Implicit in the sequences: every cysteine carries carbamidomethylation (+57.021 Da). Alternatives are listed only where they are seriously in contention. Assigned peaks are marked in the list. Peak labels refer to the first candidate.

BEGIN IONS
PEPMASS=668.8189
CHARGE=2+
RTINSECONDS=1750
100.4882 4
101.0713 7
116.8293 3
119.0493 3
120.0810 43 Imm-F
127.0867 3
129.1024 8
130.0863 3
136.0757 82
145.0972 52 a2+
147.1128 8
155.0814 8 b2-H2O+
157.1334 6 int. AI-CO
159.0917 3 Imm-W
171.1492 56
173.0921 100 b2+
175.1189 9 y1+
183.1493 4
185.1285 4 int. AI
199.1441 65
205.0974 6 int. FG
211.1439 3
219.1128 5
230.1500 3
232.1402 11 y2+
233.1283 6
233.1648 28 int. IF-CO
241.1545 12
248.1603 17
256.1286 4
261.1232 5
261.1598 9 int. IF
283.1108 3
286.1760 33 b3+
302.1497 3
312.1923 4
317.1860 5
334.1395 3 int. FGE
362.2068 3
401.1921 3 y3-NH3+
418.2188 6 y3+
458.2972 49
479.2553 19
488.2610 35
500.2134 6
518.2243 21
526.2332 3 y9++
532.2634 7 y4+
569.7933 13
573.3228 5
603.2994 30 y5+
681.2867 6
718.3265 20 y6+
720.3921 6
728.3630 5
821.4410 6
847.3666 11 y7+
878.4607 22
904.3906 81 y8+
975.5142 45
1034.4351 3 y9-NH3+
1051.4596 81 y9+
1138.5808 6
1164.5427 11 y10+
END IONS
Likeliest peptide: TAIFGEDANWGR, probability 0.99
Modifications: none; Formula: C59H85N17O19; Share of listed intensity explained: 50%; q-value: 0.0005; Species: Acetivibrio thermocellus; Stretches of unproven order: T1-A2

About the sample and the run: Sample details: organism: SEM1b microbial consortium (Ruminiclostridium thermocellum, Coprothermobacter proteolyticus, Methanothermobacter thermautotrophicus and others); material: cells from culture; medium: spruce cellulose medium; time: 13 h. For digestion, trypsin was used. MS instrument: Q Exactive | fragmentation: HCD.